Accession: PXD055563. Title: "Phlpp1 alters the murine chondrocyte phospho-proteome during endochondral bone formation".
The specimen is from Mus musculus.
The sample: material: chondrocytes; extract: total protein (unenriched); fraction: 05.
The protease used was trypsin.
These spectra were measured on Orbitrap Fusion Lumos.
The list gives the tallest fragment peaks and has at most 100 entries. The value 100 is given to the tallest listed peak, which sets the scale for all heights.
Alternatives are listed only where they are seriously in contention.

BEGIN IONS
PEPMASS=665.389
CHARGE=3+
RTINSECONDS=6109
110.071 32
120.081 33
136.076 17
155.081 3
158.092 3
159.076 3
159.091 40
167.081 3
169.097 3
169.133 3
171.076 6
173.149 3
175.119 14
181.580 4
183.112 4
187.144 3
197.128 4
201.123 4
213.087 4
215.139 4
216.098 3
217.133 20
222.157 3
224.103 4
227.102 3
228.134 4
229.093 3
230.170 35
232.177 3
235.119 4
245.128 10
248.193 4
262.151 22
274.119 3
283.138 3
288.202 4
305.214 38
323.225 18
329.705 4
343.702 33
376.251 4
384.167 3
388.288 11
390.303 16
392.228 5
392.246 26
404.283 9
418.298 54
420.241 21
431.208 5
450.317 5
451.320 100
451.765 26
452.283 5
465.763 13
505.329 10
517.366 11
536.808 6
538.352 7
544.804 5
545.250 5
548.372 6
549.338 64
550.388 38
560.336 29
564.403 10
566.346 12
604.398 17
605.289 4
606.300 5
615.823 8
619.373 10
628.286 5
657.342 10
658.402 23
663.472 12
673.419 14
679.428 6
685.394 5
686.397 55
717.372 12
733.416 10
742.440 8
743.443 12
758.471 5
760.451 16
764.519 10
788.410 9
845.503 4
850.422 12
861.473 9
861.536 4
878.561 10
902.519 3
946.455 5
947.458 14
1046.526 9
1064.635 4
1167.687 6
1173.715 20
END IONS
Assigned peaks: 451.32 -> y1+ +K[TMTpro], 550.39 -> y2+ +V, 663.47 -> y3+ +I, 764.52 -> y4+ +T, 878.56 -> y5+ +N, 1064.64 -> y6+ +W, 418.30 -> b1+ +[TMTpro]-I, 549.34 -> b2+ +M, 686.40 -> b3+ +H, 343.70 -> b3++, 392.23 -> b4++ +P, 465.76 -> b5++ +F, 615.82 -> b7++ +WN, 861.54 -> y5-NH3+, 657.34 -> b8-H2O++, 390.30 -> a1+, 658.40 -> a3+, 187.14 -> internal TI-CO, 197.13 -> internal TI-H2O, 215.14 -> internal TI, 216.10 -> internal NT, 217.13 -> internal PF-CO, 235.12 -> internal HP, 245.13 -> internal PF, 431.21 -> internal PFW, 545.25 -> internal PFWN, 110.07 -> Imm-H, 120.08 -> Imm-F, 159.09 -> Imm-W, 305.21 -> cleaved tag
Candidate: [TMTpro]-IMHPFWNTIVK[TMTpro] - 99%
Formula: C83[13C]14H150N18[15N]4O20S | Bond coverage: 10 of 10 | Measured neutral mass: 1993.145 Da | Order taken from the database: none